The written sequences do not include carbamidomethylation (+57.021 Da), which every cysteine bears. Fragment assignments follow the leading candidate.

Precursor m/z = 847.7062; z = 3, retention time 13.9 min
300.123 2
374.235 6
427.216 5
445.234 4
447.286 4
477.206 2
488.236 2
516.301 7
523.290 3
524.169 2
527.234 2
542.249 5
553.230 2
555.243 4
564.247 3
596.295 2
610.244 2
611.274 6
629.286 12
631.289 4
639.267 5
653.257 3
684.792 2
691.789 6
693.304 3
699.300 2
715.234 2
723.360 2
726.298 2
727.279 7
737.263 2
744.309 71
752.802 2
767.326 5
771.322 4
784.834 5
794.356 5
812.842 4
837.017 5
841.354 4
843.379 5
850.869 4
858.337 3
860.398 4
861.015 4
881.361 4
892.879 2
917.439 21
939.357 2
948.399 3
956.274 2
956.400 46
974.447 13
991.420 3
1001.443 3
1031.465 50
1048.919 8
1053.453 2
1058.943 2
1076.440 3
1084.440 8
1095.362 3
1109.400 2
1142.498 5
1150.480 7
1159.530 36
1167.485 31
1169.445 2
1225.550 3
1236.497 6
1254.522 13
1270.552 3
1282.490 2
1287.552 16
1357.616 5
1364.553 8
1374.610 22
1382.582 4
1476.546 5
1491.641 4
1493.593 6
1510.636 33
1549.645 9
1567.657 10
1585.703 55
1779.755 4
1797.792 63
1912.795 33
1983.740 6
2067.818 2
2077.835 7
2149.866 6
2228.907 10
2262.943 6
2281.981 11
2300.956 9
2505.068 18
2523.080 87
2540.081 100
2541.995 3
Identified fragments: 374.235 (y3), 516.301 (y5), 542.249 (b5), 611.274 (b6-H2O), 629.286 (b6), 639.267 (internal-PDPNSQ), 726.298 (b7-H2O), 727.279 (b7-NH3), 744.309 (b7), 767.326 (y23+++), 784.834 (y16-NH3++), 841.354 (b8), 843.379 (y8-NH3), 850.869 (y17++), 860.398 (y8), 917.439 (y9), 939.357 (b9-NH3), 948.399 (y19-NH3++), 956.400 (b9), 974.447 (y10), 991.420 (y20-H2O++), 1031.465 (y11), 1048.919 (y21-H2O++), 1053.453 (b10), 1142.498 (y12-NH3), 1150.480 (y23++), 1159.530 (y12), 1167.485 (b11), 1236.497 (b12-H2O), 1254.522 (b12), 1270.552 (y13-NH3), 1357.616 (y14-NH3), 1364.553 (b13-H2O), 1374.610 (y14), 1382.582 (b13), 1493.593 (b14-NH3), 1510.636 (b14), 1549.645 (b15-H2O), 1567.657 (b15), 1585.703 (y16), 1779.755 (y18-H2O), 1797.792 (y18), 1912.795 (y19), 2149.866 (b22-H2O), 2228.907 (y22), 2262.943 (b23-H2O), 2281.981 (y23-H2O)
Top candidate: IQANDSDPDPNSQQGGGDDNAALNK, very strong, 99%
Chemical formula: C100H157N33O45 | Error: -1.7 ppm | Share of listed intensity explained: 64% | Cleavages seen: 17 of 24 | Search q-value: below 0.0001 | Protein: Ubiquitin-activating enzyme E1 1 (PDIGIT_LOCUS1867, A0A9W4U4U1) | Species: Periconia digitata | Neutral mass: 2540.097 Da

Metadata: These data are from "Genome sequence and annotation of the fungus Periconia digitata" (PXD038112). Species of origin: Periconia digitata. Experimental condition: strain: Y3 (CNCM I-4278); material: mycelium. enzyme=trypsin. Source instrument: timsTOF Pro.